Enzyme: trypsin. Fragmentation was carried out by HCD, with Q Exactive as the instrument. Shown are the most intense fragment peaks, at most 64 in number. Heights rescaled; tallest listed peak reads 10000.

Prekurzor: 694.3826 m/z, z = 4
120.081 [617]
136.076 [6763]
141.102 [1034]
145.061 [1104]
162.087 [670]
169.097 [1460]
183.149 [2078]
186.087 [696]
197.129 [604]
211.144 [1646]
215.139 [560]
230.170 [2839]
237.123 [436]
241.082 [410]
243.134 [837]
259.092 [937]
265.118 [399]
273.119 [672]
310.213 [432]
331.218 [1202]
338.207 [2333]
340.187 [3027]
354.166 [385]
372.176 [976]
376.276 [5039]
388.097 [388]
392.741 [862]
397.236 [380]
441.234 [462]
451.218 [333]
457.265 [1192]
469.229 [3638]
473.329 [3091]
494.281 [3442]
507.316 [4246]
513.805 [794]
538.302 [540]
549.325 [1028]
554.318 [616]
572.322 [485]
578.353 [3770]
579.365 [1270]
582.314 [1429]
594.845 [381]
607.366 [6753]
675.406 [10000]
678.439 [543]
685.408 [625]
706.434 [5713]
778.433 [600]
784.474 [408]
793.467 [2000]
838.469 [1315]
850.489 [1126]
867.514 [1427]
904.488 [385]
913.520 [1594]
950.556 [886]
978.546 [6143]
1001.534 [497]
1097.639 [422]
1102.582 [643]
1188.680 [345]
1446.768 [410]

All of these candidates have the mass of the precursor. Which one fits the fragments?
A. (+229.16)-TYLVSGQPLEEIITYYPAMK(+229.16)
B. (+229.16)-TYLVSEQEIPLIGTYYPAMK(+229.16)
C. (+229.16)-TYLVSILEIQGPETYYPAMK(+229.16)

Option A: (+229.16)-TYLVSGQPLEEIITYYPAMK(+229.16). Matched b and y fragment ions: 17 for A, 13 for B and 13 for C.

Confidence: 0.99
Peak annotations:
136.076,immonium Y
141.102,int. PA-CO
145.061,int. SG
169.097,int. PA
183.149,int. PL-CO
186.087,int. GQ
197.129,int. IT-H2O
211.144,int. PL
215.139,int. IT
230.170,tag ion
237.123,int. TY-CO
241.082,int. EE-H2O
243.134,int. LE
259.092,int. EE
265.118,int. TY
273.119,int. SGQ
331.218,b1
338.207,y4²⁺
340.187,int. PLE
354.166,int. LEE-H2O
372.176,int. LEE
376.276,y1
457.265,int. EIIT
469.229,int. PLEE
494.281,b2
507.316,y2
578.353,y3
579.365,a3
582.314,int. PLEEI
607.366,b3
675.406,y4
678.439,a4
706.434,b4
793.467,b5
838.469,y5
850.489,b6
950.556,a7
978.546,b7
1001.534,y6
1102.582,y7
1188.680,b9
1446.768,b11